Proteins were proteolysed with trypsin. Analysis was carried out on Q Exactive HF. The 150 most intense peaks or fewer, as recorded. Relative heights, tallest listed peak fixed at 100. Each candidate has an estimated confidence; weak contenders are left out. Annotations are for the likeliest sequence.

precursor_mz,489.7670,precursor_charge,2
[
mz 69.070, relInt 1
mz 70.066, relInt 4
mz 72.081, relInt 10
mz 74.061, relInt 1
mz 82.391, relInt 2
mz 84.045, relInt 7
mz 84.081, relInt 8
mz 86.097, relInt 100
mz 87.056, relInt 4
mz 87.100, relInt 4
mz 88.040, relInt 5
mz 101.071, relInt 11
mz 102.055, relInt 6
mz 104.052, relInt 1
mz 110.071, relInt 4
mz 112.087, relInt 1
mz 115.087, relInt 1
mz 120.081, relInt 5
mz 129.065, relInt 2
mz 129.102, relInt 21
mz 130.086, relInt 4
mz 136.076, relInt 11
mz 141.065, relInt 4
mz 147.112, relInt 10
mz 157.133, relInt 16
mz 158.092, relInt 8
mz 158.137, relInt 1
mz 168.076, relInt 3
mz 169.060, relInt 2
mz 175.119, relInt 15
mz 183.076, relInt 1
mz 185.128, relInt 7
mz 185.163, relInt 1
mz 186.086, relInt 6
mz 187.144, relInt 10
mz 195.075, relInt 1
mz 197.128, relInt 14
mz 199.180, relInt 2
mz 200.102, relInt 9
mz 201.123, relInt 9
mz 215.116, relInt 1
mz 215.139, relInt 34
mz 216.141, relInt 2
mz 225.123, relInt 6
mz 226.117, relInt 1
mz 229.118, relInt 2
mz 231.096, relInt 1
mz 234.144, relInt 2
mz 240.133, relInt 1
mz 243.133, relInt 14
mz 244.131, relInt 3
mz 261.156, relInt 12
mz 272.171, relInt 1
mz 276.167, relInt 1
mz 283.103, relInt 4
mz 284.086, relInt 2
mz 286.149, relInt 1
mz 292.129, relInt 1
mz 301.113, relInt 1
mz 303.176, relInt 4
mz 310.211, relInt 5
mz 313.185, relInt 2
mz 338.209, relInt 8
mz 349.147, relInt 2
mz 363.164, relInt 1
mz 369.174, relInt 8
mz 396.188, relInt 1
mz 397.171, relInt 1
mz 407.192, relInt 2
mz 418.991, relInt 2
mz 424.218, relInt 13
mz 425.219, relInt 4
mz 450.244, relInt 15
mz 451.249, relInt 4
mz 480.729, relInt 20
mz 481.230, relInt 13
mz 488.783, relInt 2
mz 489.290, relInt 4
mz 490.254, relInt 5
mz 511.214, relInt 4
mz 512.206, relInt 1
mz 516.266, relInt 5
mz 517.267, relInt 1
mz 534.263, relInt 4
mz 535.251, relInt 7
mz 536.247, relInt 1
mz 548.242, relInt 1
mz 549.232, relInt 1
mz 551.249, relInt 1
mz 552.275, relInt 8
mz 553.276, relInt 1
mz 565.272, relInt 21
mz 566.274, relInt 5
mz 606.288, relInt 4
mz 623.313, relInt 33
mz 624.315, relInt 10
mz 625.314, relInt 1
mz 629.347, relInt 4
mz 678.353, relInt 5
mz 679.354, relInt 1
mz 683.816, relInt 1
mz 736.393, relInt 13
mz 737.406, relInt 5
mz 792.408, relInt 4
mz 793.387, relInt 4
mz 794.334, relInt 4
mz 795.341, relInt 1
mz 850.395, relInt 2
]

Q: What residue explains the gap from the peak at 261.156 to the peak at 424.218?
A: Measured gap 163.062 versus residue mass 163.063: a match to tyrosine (Y).

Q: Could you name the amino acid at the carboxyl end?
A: The residue is lysine (K).

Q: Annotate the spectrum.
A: 147.11 y_1 +K, 261.16 y_2 +N, 424.22 y_3 +Y, 552.28 y_4 +Q, 623.31 y_5 +A, 736.39 y_6 +I, 243.13 b_2 +EL, 129.10 y_1-18, 130.09 y_1-17, 244.13 y_2-17, 407.19 y_3-17, 534.26 y_4-18, 535.25 y_4-17, 606.29 y_5-17, 225.12 b_2-18, 338.21 b_3-18, 102.06 a_1, 215.14 a_2, 157.13 internal IA-28, 185.13 internal IA, 200.10 internal AQ, 292.13 internal QY, 313.19 internal IAQ, 363.16 internal AQY, 84.05 Imm-E-18, 84.08 Imm-K-17, 86.10 Imm-L/I, 87.06 Imm-N, 101.07 Imm-Q, 136.08 Imm-Y, 87.10 Imm-L/I iso1, 158.14 internal IA-28 iso1, 216.14 a_2 iso1, 425.22 y_3 iso1, 553.28 y_4 iso1, 624.32 y_5 iso1, 625.31 y_5 iso2

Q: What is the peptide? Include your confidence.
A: {"ELIAQYNK": "99%"}
Another precursor seems to contribute: QGDIDFQR/2 at m/z 489.74, with 175.12 y_1, 186.09 b_2, 301.11 b_3, 303.18 y_2, 450.24 y_3, 565.27 y_4, 678.35 y_5, 793.39 y_6